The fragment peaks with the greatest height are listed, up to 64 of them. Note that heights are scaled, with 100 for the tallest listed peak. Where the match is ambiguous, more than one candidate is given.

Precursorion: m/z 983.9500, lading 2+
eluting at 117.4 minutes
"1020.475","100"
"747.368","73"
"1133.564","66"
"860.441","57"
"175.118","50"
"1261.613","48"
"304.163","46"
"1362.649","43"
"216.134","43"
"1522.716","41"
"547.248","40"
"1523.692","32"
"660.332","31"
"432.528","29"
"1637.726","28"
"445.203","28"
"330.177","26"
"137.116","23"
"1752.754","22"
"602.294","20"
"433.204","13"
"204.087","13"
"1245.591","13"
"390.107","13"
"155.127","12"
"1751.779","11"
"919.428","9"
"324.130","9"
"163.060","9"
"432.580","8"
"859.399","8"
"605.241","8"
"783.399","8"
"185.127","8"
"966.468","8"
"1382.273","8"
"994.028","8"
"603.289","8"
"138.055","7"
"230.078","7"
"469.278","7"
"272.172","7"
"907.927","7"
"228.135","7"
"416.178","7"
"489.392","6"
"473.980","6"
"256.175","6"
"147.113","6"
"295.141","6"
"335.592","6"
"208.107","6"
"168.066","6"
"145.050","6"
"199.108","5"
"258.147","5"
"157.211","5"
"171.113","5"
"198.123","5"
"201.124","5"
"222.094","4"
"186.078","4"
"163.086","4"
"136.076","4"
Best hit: SKNDC[+57.0215]TQLC[+57.0215]LSLNEER (0.99)
PTMs: carbamidomethylation on C5 and carbamidomethylation on C9
Molecular formula: C77H131N25O31S2
Calculated mass: 1965.8884 Da
Error: -1.5 ppm
Share of listed intensity explained: 69%
Source protein: Leucine zipper protein 1 (LUZP1, Q86V48)
Measured neutral mass: 1965.885 Da
Annotated peaks:
175.118: y1
198.123: b2-H2O
199.108: b2-NH3
201.124: internal LS
216.134: b2
228.135: internal LN
230.078: internal ND
304.163: y2
330.177: b3
390.107: internal NDC[+57.0215]
416.178: y3-NH3
433.204: y3
445.203: b4
547.248: y4
605.241: b5
660.332: y5
747.368: y6
860.441: y7
1020.475: y8
1133.564: y9
1261.613: y10
1362.649: y11
1522.716: y12
1637.726: y13
1751.779: y14

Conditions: Sample: Homo sapiens. Recorded for this sample: material: eutopic endometrial stromal cells; method: SILAC spike-in standard, Q Exactive LC-MS/MS. The sample was digested using trypsin. Precursors were fragmented using HCD.